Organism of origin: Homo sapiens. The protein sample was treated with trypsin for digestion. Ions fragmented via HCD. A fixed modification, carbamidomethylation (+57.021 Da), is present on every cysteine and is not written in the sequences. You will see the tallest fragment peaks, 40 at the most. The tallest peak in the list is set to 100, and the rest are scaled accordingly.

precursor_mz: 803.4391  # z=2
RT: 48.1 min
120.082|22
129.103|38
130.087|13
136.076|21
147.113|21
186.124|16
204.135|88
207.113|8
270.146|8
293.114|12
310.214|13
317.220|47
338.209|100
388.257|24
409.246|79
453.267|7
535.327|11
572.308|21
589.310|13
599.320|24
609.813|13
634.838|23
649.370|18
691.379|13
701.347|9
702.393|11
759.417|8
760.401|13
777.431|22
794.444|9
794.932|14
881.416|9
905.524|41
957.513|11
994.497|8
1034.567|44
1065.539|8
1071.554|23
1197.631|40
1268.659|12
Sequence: [-17.0265]-QLLAYEKQNFALGK
Confidence: almost certain
Mods: cyclisation to pyroglutamate on the N-terminus; Error: +4.6 ppm; Backbone bonds with an ion: 12 of 13; Protein: DCC-interacting protein 13-beta (APPL2, Q8NEU8); Taxon: Homo sapiens; Order not shown by the fragments: Q1-L2
Peak identities:
147.11: y1
204.14: y2
317.22: y3
388.26: y4
535.33: y5
649.37: y6
777.43: y7
905.52: y8
453.27: y8^2
1034.57: y9
1197.63: y10
599.32: y10^2
1268.66: y11
634.84: y11^2
691.38: y12^2
338.21: b3
409.25: b4
572.31: b5
701.35: b6
957.51: b8
1071.55: b9
609.81: b10^2
129.10: y1-18
130.09: y1-17
186.12: y2-18
760.40: y7-17
207.11: b2-18
310.21: a3
794.93: parent-17^2
293.11: internal-YE
120.08: imm. F
136.08: imm. Y